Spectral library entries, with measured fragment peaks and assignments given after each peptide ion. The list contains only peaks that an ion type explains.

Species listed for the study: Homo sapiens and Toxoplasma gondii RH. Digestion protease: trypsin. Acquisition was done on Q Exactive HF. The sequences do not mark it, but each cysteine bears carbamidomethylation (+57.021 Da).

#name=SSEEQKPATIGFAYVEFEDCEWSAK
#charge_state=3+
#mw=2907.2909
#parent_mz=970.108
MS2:
120.081 | 7 (imm. F)
129.103 | 3 (y1-18)
136.076 | 7 (imm. Y)
229.118 | 3 (int. VE)
259.093 | 4 (int. EE)
276.134 | 3 (int. GFA)
305.182 | 7 (y3)
383.231 | 3 (int. PATI)
433.155 | 4 (b4)
491.261 | 15 (y4)
561.213 | 7 (b5)
564.789 | 5 (b11^2+)
638.317 | 5 (b12^2+)
780.336 | 17 (y6)
895.359 | 35 (y7)
940.432 | 14 (b9-18)
1024.407 | 45 (y8)
1128.555 | 51 (b11)
1171.475 | 100 (y9)
1300.520 | 91 (y10)
1346.649 | 50 (b13)
1399.585 | 29 (y11)
//
Estimated probability: 0.99

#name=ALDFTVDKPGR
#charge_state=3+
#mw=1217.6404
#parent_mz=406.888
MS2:
120.081 | 19 (imm. F)
157.134 | 16 (a2)
158.093 | 4 (y1-17)
173.129 | 7 (int. TV-28)
175.119 | 18 (y1)
201.124 | 6 (int. TV)
232.141 | 5 (y2)
235.108 | 25 (int. DF-28)
263.103 | 9 (int. DF)
329.193 | 27 (y3)
336.195 | 6 (y6^2+)
346.140 | 12 (int. DFT-18)
364.151 | 10 (int. DFT)
386.720 | 20 (y7^2+)
457.289 | 73 (y4)
460.256 | 20 (y8^2+)
508.762 | 7 (y9-18^2+)
517.769 | 29 (y9^2+)
555.289 | 7 (y5-17)
572.317 | 85 (y5)
671.385 | 68 (y6)
754.417 | 7 (y7-18)
772.432 | 100 (y7)
//
Estimated probability: 0.99

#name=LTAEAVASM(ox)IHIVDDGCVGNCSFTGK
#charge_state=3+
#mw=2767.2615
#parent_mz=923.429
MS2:
197.129 | 8 (b2-18)
268.166 | 7 (b3-18)
305.183 | 6 (y3)
539.284 | 10 (y5)
699.314 | 13 (y6)
813.362 | 16 (y7)
870.379 | 58 (y8)
883.391 | 15 (y16^2+)
969.455 | 21 (y9)
1092.484 | 47 (y20^2+)
1145.545 | 44 (y22-64^2+)
1177.542 | 41 (y22^2+)
1186.499 | 42 (y11)
1223.564 | 33 (b23-18^2+)
1301.534 | 30 (y12)
1416.557 | 79 (y13)
1515.618 | 100 (y14)
1628.719 | 46 (y15)
1765.765 | 40 (y16)
//
Estimated probability: 0.99